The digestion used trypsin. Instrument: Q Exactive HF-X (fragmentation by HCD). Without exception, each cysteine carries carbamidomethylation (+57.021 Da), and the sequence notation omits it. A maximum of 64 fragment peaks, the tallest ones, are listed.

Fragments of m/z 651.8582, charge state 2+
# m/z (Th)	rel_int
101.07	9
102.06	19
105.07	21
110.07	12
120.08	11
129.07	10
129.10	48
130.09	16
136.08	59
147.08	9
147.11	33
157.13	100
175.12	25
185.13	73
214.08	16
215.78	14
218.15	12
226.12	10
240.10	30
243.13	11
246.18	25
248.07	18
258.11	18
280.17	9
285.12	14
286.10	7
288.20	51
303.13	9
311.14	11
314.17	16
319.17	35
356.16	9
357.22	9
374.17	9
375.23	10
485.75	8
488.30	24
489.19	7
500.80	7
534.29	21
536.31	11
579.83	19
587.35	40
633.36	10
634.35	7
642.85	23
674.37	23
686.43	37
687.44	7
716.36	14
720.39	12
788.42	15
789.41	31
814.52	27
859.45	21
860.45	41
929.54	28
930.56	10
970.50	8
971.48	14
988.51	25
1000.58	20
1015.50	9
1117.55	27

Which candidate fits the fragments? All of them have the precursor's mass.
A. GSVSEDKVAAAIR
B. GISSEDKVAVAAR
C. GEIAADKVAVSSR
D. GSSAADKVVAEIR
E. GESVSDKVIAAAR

The answer is D.

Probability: 99%
Marked peaks:
* 102.06 = Imm-E
* 175.12 = y1
* 214.08 = b3-H2O
* 258.11 = internal AAD
* 285.12 = b4-H2O
* 288.20 = y2
* 303.13 = b4
* 356.16 = b5-H2O
* 374.17 = b5
* 489.19 = b6
* 500.80 = y9 2+
* 536.31 = y10 2+
* 579.83 = y11 2+
* 587.35 = y5
* 642.85 = parent-H2O 2+
* 686.43 = y6
* 716.36 = b8
* 814.52 = y7
* 929.54 = y8
* 1000.58 = y9
* 1015.50 = b11
Apparently also in the isolation window: ALEQANGELEVK (2+), giving y1 147.11, b2 185.13, y2 246.18, b3 314.17, y3 375.23, y6 674.37, y7 788.42, y8 859.45